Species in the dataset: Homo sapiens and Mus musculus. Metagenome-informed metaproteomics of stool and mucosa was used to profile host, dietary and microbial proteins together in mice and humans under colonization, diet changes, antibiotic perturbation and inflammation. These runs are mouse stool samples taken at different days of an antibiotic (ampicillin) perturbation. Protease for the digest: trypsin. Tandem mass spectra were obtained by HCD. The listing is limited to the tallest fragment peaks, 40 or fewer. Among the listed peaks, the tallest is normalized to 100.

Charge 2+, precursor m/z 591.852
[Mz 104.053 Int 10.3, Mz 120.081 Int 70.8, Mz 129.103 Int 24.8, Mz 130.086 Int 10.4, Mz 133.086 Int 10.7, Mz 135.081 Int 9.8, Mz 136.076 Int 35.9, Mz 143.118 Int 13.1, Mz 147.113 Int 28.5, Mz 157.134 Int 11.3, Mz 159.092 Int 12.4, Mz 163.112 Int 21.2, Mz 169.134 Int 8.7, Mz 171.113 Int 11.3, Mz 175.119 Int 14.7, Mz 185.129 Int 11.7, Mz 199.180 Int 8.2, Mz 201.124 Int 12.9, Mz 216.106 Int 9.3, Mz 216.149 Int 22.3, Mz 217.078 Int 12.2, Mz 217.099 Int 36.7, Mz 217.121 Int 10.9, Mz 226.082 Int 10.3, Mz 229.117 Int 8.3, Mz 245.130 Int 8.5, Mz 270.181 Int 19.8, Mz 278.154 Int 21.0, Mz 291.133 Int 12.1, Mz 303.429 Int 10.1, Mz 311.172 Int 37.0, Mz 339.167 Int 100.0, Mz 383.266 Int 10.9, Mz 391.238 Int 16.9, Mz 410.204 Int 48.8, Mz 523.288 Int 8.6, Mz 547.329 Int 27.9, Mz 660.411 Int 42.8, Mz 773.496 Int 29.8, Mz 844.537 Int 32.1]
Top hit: AD(-h2o)GLAILGVLMK
ID confidence: 0.85
Modified residues: dehydration on D2 | Elemental formula: C54H95N13O14S | Share of listed intensity explained: 62% | Precursor neutral mass: 1181.689 Da
Fragment annotation: 147.113: y1+, 278.154: y2+, 391.238: y3+, 547.329: y5+, 660.411: y6+, 773.496: y7+, 844.537: y8+, 226.082: b3+, 339.167: b4+, 410.204: b5+, 523.288: b6+, 129.103: y1-H2O+, 130.086: y1-NH3+, 311.172: a4+, 143.118: internal GL-CO, 157.134: internal LA-CO, 171.113: internal GL, 185.129: internal LA, 245.130: internal LM, 270.181: internal LGV, 383.266: internal ILGV, 104.053: M immonium